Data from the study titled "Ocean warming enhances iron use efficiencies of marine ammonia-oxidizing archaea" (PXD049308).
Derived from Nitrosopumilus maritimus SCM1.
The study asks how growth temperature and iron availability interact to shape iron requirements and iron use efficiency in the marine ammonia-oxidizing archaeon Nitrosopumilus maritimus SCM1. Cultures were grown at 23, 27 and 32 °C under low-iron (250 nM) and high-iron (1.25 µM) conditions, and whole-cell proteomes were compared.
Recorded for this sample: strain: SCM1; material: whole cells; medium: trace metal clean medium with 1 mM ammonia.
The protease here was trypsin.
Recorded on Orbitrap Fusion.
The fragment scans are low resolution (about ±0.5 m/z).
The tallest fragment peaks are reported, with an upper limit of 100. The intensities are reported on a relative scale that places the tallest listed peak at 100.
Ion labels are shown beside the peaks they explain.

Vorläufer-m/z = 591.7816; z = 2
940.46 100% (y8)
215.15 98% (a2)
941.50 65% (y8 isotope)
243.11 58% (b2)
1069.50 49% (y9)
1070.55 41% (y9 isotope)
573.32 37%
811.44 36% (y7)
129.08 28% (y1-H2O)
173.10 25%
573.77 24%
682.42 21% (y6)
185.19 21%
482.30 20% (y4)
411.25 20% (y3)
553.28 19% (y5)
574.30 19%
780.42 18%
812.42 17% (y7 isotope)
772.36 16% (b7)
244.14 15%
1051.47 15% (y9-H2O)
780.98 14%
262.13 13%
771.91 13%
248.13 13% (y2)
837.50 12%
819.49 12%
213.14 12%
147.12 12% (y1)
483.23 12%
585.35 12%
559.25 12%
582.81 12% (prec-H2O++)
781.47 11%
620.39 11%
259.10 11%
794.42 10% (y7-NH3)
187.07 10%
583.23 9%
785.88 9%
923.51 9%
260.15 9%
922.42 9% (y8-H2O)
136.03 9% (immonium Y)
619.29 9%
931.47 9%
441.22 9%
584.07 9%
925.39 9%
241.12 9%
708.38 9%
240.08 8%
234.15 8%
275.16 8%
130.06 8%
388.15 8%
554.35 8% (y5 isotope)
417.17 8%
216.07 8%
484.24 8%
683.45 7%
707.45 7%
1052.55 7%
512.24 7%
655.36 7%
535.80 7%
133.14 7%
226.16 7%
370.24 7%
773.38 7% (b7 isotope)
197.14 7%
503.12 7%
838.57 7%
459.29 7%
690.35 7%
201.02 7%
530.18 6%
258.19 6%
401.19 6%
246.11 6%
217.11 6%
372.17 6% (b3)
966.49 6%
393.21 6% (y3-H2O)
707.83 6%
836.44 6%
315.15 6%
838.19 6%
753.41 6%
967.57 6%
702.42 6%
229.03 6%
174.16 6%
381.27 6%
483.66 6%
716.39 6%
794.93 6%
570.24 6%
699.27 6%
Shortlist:
* IEEEEAAYTK (confidence 99%)
Formula: C51H79N11O21; Calculated monoisotopic mass: 1181.5452 Da; Precursor mass error: +2.9 ppm; Share of listed intensity explained: 50%; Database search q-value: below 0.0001; Protein match: Lipid-A-disaccharide synthase (Nmar_0093, A9A132); Position in protein: 186-195; Taxon: Nitrosopumilus maritimus; Observed mass: 1181.549 Da; Stretches of unproven order: none